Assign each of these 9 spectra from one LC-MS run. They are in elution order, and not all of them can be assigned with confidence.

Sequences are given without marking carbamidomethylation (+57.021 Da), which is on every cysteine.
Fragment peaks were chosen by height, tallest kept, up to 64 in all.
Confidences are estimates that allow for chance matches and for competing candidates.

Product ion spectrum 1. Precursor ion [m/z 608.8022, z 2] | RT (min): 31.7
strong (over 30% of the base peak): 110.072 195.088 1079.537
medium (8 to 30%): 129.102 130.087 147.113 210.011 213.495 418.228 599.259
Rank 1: HGADFAVTAAEK, 90%
Identified fragments: {"147.113": "y1", "418.228": "y4", "1079.537": "y11", "195.088": "b2", "599.259": "b6", "129.102": "y1-18", "130.087": "y1-17", "110.072": "imm H"}

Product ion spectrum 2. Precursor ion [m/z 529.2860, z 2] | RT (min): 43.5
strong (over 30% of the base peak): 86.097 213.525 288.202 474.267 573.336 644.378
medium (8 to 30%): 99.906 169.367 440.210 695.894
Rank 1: LDNAAVGELR, 90%
Identified fragments: {"288.202": "y2", "474.267": "y4", "573.336": "y5", "644.378": "y6", "86.097": "imm L/I"}

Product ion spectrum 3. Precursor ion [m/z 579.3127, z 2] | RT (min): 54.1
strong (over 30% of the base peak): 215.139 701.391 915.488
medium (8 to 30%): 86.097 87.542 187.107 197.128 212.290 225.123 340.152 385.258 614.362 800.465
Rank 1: ELDVSQTPLR, 99%
Identified fragments: {"385.258": "y3", "614.362": "y5", "701.391": "y6", "800.465": "y7", "915.488": "y8", "225.123": "b2-18", "340.152": "b3-18", "215.139": "a2", "187.107": "int(VS)", "86.097": "imm L/I"}

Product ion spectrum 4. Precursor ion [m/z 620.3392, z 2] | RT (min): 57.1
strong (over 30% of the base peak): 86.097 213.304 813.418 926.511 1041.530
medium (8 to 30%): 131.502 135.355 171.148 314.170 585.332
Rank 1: VVDLGGNPEALR, 90%
Identified fragments: {"585.332": "y5", "813.418": "y8", "926.511": "y9", "1041.530": "y10", "314.170": "b3", "171.148": "a2", "86.097": "imm L/I"}

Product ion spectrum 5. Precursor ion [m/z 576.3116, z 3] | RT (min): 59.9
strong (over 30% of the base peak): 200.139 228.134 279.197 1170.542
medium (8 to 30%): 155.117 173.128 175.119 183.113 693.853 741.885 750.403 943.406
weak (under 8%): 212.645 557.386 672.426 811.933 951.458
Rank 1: NLLEQEGRDDLRLR, 90%
Identified fragments: {"175.119": "y1", "557.386": "y4", "279.197": "y4^2", "672.426": "y5", "693.853": "y11^2", "750.403": "y12^2", "228.134": "b2", "1170.542": "b10", "741.885": "y12-17^2", "200.139": "a2"}

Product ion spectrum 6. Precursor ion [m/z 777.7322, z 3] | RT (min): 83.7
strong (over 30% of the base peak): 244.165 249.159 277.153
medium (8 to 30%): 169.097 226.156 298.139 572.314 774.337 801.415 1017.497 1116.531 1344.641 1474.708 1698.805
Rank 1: YILGPAELDGTAITDASAGRDPK, 90%
Identified fragments: {"244.165": "y2", "572.314": "y5", "801.415": "y8", "1017.497": "y10", "1474.708": "y15", "277.153": "b2", "226.156": "y2-18", "249.159": "a2", "169.097": "int(PA)", "298.139": "int(PAE)"}

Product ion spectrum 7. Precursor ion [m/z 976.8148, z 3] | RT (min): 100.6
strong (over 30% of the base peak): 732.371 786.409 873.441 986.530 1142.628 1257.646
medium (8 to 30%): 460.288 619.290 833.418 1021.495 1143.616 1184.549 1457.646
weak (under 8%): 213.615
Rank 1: RM[Oxidation]DSILTSTYGSETLDGVLSPNDTLAR, 90%
Identified fragments: {"460.288": "y4", "786.409": "y7", "873.441": "y8", "986.530": "y9", "1142.628": "y11", "1257.646": "y12", "619.290": "b5", "732.371": "b6", "833.418": "b7", "1021.495": "b9", "1184.549": "b10", "1457.646": "b13"}

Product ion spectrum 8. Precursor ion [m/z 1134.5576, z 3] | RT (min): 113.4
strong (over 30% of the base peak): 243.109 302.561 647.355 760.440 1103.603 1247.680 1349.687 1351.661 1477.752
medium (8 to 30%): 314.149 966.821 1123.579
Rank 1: NAGATWVDEEVVVDEGLVSSRTPDDLPAFNAK, 60%
Identified fragments: {"647.355": "y6", "760.440": "y7", "1351.661": "y25^2", "243.109": "b3", "314.149": "b4"}

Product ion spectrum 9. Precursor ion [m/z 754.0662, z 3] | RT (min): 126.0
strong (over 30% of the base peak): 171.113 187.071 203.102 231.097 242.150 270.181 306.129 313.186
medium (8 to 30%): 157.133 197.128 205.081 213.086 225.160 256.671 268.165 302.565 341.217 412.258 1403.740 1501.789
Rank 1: VAVAAGALDGLLDRDAYVALTEG, 90%
Identified fragments: {"205.081": "y2", "306.129": "y3", "171.113": "b2", "270.181": "b3", "341.217": "b4", "412.258": "b5", "187.071": "y2-18", "203.102": "int(TE-28)", "213.086": "int(TE-18)", "231.097": "int(TE)", "242.150": "int(AVA)", "313.186": "int(AVAA)"}

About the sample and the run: The material is from Microbacterium sp. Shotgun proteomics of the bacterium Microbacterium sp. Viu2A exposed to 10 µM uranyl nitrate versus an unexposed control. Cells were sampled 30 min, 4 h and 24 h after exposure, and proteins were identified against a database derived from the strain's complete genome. Sample conditions: strain: Viu2A. The proteins were cleaved with trypsin. Spectra were acquired on Q Exactive HF.